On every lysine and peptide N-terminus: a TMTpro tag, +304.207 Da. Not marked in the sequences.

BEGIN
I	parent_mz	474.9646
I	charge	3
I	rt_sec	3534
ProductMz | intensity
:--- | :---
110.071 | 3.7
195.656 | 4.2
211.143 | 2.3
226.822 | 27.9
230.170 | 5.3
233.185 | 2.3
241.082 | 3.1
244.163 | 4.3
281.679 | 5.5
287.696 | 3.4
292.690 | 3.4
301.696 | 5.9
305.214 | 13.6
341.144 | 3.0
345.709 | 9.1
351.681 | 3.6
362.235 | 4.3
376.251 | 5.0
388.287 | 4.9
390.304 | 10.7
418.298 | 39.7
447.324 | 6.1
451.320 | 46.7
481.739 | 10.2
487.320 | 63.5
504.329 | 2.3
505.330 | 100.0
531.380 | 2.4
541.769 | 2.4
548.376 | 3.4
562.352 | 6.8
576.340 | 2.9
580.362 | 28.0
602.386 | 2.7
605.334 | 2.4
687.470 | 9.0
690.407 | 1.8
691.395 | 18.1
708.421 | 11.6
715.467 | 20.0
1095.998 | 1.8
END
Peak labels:
- b2, 505.330
- b2-H2O, 487.320
- y1, 451.320
- b1, 418.298
- y2, 580.362
- b4, 715.467
- y3-NH3, 691.395
- tag ion, 305.214
- y3, 708.421
- a1, 390.304
- y3-H2O++, 345.709
- a4, 687.470
- y2-H2O, 562.352
- y2-H2O++, 281.679
- b3, 602.386
- internal-PL, 211.143
- y3-H2O, 690.407
Best match: ISPLQEK
Certainty: confident, 99%
Mass error: -1.4 ppm; Share of listed intensity explained: 77%; Bond coverage: 6 of 6; Order taken from the database: none

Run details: The proteins had been digested by trypsin. The spectra were recorded on Orbitrap Fusion Lumos.